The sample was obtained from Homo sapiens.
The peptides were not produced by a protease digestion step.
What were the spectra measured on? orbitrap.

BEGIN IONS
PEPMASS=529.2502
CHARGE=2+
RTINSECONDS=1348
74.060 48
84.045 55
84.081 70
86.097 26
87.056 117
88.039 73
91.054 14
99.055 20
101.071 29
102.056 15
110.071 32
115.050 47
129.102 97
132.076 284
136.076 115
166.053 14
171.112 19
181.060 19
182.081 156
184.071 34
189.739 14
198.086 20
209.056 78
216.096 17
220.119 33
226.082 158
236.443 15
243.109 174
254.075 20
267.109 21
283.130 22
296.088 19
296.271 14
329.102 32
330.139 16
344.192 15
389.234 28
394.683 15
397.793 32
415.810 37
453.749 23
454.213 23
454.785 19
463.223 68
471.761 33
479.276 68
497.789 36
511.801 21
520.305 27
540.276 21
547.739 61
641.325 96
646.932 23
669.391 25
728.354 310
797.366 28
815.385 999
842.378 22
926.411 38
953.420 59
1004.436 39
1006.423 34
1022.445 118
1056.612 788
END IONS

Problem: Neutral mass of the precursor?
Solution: 1056.486 Da. Working: subtract the proton mass 1.00728 from the m/z, then multiply by 2.

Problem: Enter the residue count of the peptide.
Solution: Peptide length = 9 residues.

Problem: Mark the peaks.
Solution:
182.081	y1
283.130	y2
540.276	y4
641.325	y5
728.354	y6
815.385	y7
243.109	b2
330.139	b3
797.366	y7-H2O
926.411	y8-NH3
463.223	y8-H2O++
226.082	b2-NH3
87.056	a1
198.086	int QS-H2O
216.096	int QS
74.060	imm. T
84.045	imm. Q-NH3
101.071	imm. Q
136.076	imm. Y

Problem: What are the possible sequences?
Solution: NQSSTRTTY 0.99

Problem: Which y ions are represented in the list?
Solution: y1, y2, y4, y5, y6 and y7.

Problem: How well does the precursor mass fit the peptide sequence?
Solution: +2.1 ppm, based on a calculated m/z of 529.2491.

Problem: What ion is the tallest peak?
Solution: The ion y7 accounts for m/z 815.385: the last 7 residues (SSTRTTY), charge 1+.